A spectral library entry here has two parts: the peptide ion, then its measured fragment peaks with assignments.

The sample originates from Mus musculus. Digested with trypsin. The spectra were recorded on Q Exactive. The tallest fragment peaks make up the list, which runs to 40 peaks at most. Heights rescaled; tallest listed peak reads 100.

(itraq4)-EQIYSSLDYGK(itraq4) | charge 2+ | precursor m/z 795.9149
136.076	18 (imm. Y),
145.108	39 (tag ion),
175.119	12,
188.150	15,
202.130	11,
228.182	11,
246.156	10 (a1),
260.136	38,
274.151	12 (b1),
291.214	100 (y1),
303.178	12,
329.230	11,
330.189	8,
331.173	41,
348.236	15 (y2),
399.211	14,
402.210	27 (b2),
402.247	39,
404.298	28,
417.221	13,
419.273	13,
429.301	10,
430.241	28,
490.311	11,
511.300	24 (y3),
512.297	9,
515.294	12 (b3),
518.342	16,
559.284	17,
587.363	66,
628.307	13,
645.335	14,
646.317	10,
681.402	11,
717.822	15,
743.841	9,
760.359	48,
765.855	11,
782.454	10,
891.401	13
ID confidence: firm, 99%

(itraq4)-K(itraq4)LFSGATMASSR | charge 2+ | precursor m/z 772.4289
138.055	15,
145.109	23 (tag ion),
158.092	12 (y1-NH3),
175.119	36 (y1),
228.183	10,
245.124	10 (y2-NH3),
262.151	9 (y2),
291.215	18,
332.156	7 (y3-NH3),
386.264	11,
417.306	21 (b1),
420.218	7 (y4),
442.315	17,
446.778	14 (b6^2),
475.290	7,
488.298	14 (b7-H2O^2),
497.303	13 (b7^2),
503.295	6,
530.390	12 (b2),
541.385	6,
551.261	7 (y5),
649.463	7 (a3),
652.309	8 (y6),
677.463	11 (b3),
723.344	6 (y7),
746.479	9 (b4-H2O),
748.447	8,
754.404	9,
755.488	7,
763.423	8 (precursor-H2O^2),
780.364	18 (y8),
821.509	10 (b5),
867.400	36 (y9),
892.550	14 (b6),
975.589	13 (b7-H2O),
993.597	10 (b7),
1014.467	56 (y10),
1127.551	59 (y11),
1381.738	11,
1399.747	100
ID confidence: firm, 99%